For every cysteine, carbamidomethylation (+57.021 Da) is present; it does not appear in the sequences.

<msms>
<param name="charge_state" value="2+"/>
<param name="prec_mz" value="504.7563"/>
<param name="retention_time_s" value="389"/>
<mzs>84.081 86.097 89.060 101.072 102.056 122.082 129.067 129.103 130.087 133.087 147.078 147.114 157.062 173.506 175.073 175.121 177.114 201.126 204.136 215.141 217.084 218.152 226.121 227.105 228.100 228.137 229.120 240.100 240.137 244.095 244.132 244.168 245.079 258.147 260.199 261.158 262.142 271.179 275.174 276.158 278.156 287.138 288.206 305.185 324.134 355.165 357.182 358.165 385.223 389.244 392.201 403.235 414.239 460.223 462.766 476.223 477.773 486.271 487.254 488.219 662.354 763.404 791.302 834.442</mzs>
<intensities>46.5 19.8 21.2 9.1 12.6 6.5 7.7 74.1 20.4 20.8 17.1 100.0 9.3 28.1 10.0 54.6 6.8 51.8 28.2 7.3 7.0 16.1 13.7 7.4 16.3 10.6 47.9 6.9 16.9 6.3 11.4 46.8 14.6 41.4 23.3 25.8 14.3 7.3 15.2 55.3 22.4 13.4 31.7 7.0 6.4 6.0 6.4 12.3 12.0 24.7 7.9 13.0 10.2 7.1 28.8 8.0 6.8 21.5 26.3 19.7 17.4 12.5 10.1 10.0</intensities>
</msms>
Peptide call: SSATAQSATGK (confidence 99%)
PTMs: none; Calculated mass: 1007.4884 Da; Mass error: +9.6 ppm; Matched intensity: 29%; Bonds covered: 6 of 10; Observed mass: 1007.498 Da
Ions assigned: 84.081 (imm. K-17) | 101.072 (imm. Q) | 129.103 (y1-18) | 130.087 (y1-17) | 147.078 (a2) | 147.114 (y1) | 157.062 (b2-18) | 175.073 (b2) | 204.136 (y2) | 228.100 (b3-18) | 305.185 (y3) | 662.354 (y7) | 763.404 (y8) | 834.442 (y9)

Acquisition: Biological source: Saccharomyces cerevisiae. Conditions of this sample: method: nano C18 LC, Orbitrap Fusion DDA, label-free. Cleavage enzyme: trypsin. Fragmentation technique: HCD.